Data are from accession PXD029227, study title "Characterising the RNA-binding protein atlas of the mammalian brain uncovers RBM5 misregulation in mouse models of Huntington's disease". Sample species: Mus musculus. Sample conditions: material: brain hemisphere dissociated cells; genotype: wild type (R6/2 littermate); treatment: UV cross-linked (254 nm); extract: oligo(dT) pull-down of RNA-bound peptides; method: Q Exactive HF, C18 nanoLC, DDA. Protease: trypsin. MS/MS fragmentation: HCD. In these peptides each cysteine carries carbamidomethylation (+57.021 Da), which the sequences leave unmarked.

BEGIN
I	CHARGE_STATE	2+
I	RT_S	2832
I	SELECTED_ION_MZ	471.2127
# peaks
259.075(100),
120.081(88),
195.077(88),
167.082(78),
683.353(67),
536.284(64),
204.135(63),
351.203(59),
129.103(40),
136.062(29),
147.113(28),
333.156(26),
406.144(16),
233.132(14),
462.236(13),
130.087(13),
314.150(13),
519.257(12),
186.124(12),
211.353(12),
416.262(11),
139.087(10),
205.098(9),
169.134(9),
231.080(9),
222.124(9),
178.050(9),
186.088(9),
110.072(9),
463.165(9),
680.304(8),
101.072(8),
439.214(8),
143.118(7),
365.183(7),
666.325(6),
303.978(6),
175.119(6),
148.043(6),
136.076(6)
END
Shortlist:
1. (-17.03)-QM(+15.99)FGQFGK, probability 99%
Modifications: cyclisation to pyroglutamate on the N-terminus and oxidation on M2
Elemental formula: C43H60N10O12S
Theoretical neutral mass: 940.4113 Da
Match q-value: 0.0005
Measured neutral mass: 940.411 Da
Residues whose order the peaks leave open: Q1-M2
Fragment annotation: {"b2": 259.075, "immonium F": 120.081, "b2-CH4SO": 195.077, "y6": 683.353, "y5": 536.284, "y2": 204.135, "y3": 351.203, "y1-H2O": 129.103, "y1": 147.113, "int FGQ": 333.156, "b3": 406.144, "y4-NH3": 462.236, "y1-NH3": 130.087, "y5-NH3": 519.257, "y2-H2O": 186.124, "int FG": 205.098, "a2": 231.080, "int GQ": 186.088, "b4": 463.165, "immonium Q": 101.072, "parent-CH4SO++": 439.214, "y6-NH3": 666.325}